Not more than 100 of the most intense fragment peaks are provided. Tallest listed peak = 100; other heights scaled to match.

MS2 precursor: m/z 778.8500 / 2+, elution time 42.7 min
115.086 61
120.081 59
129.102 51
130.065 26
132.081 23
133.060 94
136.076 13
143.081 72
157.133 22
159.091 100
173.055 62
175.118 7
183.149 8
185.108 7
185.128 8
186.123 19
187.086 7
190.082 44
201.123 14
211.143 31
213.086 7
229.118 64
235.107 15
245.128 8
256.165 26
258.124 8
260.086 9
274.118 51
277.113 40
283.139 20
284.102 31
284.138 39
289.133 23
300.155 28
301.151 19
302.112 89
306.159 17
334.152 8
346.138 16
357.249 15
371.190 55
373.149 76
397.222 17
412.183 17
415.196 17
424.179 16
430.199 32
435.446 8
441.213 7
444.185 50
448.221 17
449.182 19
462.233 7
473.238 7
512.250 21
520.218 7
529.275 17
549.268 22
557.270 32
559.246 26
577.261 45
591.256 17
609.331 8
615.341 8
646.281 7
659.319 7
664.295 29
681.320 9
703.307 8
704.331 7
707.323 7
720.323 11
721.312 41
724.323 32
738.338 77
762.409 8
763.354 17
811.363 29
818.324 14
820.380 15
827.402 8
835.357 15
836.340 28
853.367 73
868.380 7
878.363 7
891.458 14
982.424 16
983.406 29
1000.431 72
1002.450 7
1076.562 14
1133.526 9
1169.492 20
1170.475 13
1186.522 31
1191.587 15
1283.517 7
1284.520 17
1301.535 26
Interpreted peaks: 159.091 is imm(W), 133.060 is y1, 302.112 is int DW, 738.338 is y7, 853.367 is y8, 1000.431 is y9, 143.081 is b2, 229.118 is int ID, 173.055 is y2-NH3, 115.086 is a2, 120.081 is imm(F), 371.190 is b4, 274.118 is int DW-CO, 190.082 is y2, 721.312 is y7-NH3, 277.113 is y3, 557.270 is b5, 1186.522 is y10, 664.295 is y6-NH3, 983.406 is y9-NH3, 300.155 is int AID, 836.340 is y8-NH3, 256.165 is b3, 1301.535 is y11, 157.133 is int AI-CO, 1169.492 is y10-NH3, 301.151 is int DGK, 449.182 is int DWF, 186.123 is int GK, 529.275 is a5, 415.196 is int IDW, 1284.520 is y11-NH3, 448.221 is int FDGK, 306.159 is int WF-CO, 424.179 is y4, 982.424 is y9-H2O, 835.357 is y8-H2O, 235.107 is int FS, 201.123 is int ID-CO, 720.323 is y7-H2O, 260.086 is y3-NH3, 1133.526 is b10, 681.320 is y6, 334.152 is int WF, 185.128 is int AI, 704.331 is b6, 462.233 is int GKEF, 1283.517 is y11-H2O
Potential peptides:
1. AAIDWFDGKEFSGN, probability 99%
Mods: none | Elemental formula: C71H97N17O23 | Calculated monoisotopic mass: 1555.6943 Da | Protein match: RNA-binding protein FUS (FUS, P35637) | Residues: 349-362 | Protein's organism: Homo sapiens | Residues the ladder does not order: K9-E10

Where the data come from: The origin of the sample is Homo sapiens. Fragmentation used: HCD.